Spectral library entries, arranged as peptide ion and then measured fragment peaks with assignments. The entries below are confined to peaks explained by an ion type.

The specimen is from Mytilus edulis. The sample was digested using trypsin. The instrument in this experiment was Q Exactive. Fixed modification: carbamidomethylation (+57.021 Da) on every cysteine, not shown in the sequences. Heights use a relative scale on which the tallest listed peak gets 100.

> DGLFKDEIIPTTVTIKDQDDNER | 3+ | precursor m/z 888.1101
1019.436 (100) y8
891.336 (79) y7
1233.569 (77) y10
1031.536 (76) b9
1631.792 (75) y14
918.456 (62) b8
776.311 (52) y6
1132.517 (52) y9
816.397 (50) y14^2
418.203 (42) y3
286.138 (35) b3
805.366 (34) b7
533.230 (32) y4
276.167 (27) int FK
358.159 (27) int DEI
1051.501 (25) y18^2
282.143 (23) int PTT-H2O
676.325 (23) b6
1332.625 (22) y11
1433.691 (18) y12
617.286 (11) y10^2
872.937 (9) y15^2
258.144 (9) a3
245.075 (9) int DE
1534.735 (8) y13
300.153 (8) int PTT
807.384 (8) y14-H2O^2
1014.528 (8) b9-NH3
215.137 (8) int TI
401.173 (8) y3-NH3
1330.696 (7) b12
648.255 (7) y5
197.127 (7) int TI-H2O
Estimated confidence: very strong, 99%

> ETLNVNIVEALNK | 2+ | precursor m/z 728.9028
129.102 (100) y1-H2O
900.513 (98) y8
213.087 (72) b2-H2O
673.389 (67) y6
261.155 (63) y2
445.276 (61) y4
574.317 (61) y5
1113.625 (45) y10
786.466 (37) y7
999.586 (36) y9
147.112 (36) y1
539.279 (35) b5-H2O
231.096 (34) b2
440.211 (33) b4-H2O
374.238 (31) y3
130.086 (27) y1-NH3
326.170 (27) b3-H2O
102.055 (27) a1
327.201 (25) int LNV
300.154 (23) int VEA
203.102 (22) a2
244.129 (20) y2-NH3
Estimated confidence: very strong, 99%

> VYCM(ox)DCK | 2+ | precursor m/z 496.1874
136.076 (100) imm(Y)
72.081 (97) imm(V)
84.081 (53) imm(K-NH3)
129.102 (47) y1-H2O
235.143 (42) a2
665.234 (34) y5-CH4SO
729.232 (32) y5
307.143 (28) y2
147.112 (19) y1
130.086 (18) y1-NH3
828.300 (16) y6-CH4SO
422.171 (7) y3
423.099 (6) int CM(ox)D
892.288 (5) y6
365.123 (5) y5^2
133.043 (5) imm(C(cam))
569.206 (5) y4
263.138 (4) b2
101.107 (4) imm(K)
88.040 (3) imm(D)
Estimated confidence: very strong, 99%

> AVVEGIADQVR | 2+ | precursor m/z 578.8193
758.412 (100) y7
887.455 (63) y8
143.117 (59) a2
171.112 (58) b2
588.308 (48) y5
986.523 (38) y9
201.123 (33) int VE-CO
402.245 (27) y3
86.096 (26) imm(L/I)
229.117 (21) int VE
175.118 (17) y1
286.139 (15) int VEG
517.272 (14) y4
701.392 (13) y6
270.181 (12) b3
869.449 (12) y8-H2O
357.175 (7) int GIAD
84.045 (6) imm(E-H2O)
102.055 (5) imm(E)
101.071 (5) imm(Q)
385.217 (4) y3-NH3
741.385 (4) y7-NH3
158.092 (2) y1-NH3
187.070 (2) int EG
274.187 (2) y2
315.129 (2) int ADQ
300.154 (2) int EGI
456.244 (2) b5
500.246 (2) y4-NH3
268.128 (2) int VEG-H2O
159.076 (2) int EG-CO
Estimated confidence: very strong, 99%

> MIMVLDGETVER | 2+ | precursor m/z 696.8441
217.136 (100) a2
245.130 (63) b2
690.340 (58) y6
918.450 (57) y8
175.118 (49) y1
1148.560 (49) y10
805.369 (35) y7
1017.521 (33) y9
376.170 (22) b3
102.054 (21) imm(E)
104.052 (17) imm(M)
504.277 (7) y4
Estimated confidence: very strong, 99%